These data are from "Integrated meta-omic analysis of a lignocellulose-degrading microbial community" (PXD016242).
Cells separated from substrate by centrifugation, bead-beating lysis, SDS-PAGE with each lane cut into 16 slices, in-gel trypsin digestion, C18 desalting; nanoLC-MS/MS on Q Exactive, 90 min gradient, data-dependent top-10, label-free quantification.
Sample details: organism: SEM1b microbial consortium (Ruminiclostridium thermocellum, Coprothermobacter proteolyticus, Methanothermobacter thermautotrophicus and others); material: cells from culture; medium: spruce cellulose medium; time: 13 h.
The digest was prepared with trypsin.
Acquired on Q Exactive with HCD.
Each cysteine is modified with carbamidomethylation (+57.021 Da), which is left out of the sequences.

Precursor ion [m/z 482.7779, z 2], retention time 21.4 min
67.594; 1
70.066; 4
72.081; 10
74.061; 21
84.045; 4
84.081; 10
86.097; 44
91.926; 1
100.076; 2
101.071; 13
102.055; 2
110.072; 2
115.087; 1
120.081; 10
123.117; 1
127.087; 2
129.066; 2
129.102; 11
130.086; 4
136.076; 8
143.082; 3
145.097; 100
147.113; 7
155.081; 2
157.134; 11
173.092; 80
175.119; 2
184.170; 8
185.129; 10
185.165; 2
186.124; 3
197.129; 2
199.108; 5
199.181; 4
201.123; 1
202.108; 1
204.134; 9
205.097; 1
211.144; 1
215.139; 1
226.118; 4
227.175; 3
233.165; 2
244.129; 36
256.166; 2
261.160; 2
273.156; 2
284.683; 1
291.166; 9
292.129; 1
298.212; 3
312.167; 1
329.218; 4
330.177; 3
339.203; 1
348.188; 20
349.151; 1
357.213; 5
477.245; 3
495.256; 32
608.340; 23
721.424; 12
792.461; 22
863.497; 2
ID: TAALIFGSGK
How sure: 99%
Calculated monoisotopic mass: 963.5389 Da
Error: +2.4 ppm
Share of listed intensity explained: 87%
Bond coverage: 9 of 9
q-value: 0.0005
Organism: Methanothermobacter thermautotrophicus
Order not fixed by the main ion series: none
Fragment annotation: a2 at 145.097, b2 at 173.092, imm L/I at 86.097, b3 at 244.129, y5 at 495.256, y6 at 608.340, y8 at 792.461, a1 at 74.061, y4 at 348.188, y7 at 721.424, y1-H2O at 129.102, int AL-CO at 157.134, imm F at 120.081, int AL at 185.129, imm K-NH3 at 84.081, y3 at 291.166, y2 at 204.134, y1 at 147.113, b4 at 357.213, int LI-CO at 199.181, y1-NH3 at 130.086, a4 at 329.218, b3-H2O at 226.118, int ALI at 298.212, y2-H2O at 186.124, y5-H2O at 477.245, y4-H2O at 330.177, int LI at 227.175, int AA at 143.082, int AAL at 256.166, int IF-CO at 233.165, y9 at 863.497, int IF at 261.160, b2-H2O at 155.081, y3-H2O at 273.156, int FGS at 292.129, int AA-CO at 115.087, b4-H2O at 339.203, int FGSG at 349.151, int FG at 205.097